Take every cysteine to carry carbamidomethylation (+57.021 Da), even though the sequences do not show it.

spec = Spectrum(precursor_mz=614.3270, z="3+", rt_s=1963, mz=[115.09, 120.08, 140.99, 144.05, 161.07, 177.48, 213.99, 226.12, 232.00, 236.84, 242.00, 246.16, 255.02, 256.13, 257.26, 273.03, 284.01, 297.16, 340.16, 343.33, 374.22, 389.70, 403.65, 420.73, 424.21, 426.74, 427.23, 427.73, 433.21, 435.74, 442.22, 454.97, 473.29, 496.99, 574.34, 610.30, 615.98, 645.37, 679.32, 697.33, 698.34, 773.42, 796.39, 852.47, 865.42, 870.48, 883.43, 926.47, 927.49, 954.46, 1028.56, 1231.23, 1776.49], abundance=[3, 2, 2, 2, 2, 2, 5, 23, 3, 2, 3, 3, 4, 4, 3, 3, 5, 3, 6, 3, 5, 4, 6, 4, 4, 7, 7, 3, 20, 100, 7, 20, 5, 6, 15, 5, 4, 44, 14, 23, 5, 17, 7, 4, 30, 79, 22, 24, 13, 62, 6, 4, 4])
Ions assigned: y(2) (246.16) | y(3) (374.22) | y(4) (473.29) | y(5) (574.34) | y(6) (645.37) | y(7) (773.42) | y(8) (870.48) | y(8)^2 (435.74) | y(10) (1028.56) | b(4) (427.23) | y(8)-18 (852.47) | y(8)-18^2 (426.74) | b(6)-17 (610.30) | b(7)-17 (697.33) | b(8)-17 (796.39) | b(9)-17 (883.43) | b(9)-17^2 (442.22) | b(10)-17 (954.46) | int. PQ (226.12) | int. SAP (256.13) | int. APQ (297.16)
Peptide: QARAEASVSAPQATVQAR, high
PTMs: none; Formula: C75H129N27O27; Calculated monoisotopic mass: 1839.9551 Da; Bond coverage: 9 of 17; Observed mass: 1839.959 Da; Order taken from the database: Q1-A4, E5-V8, S9-A10, A17-R18

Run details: The analysed material came from Homo sapiens. Proteolysis was carried out with trypsin. Dissociation method: HCD.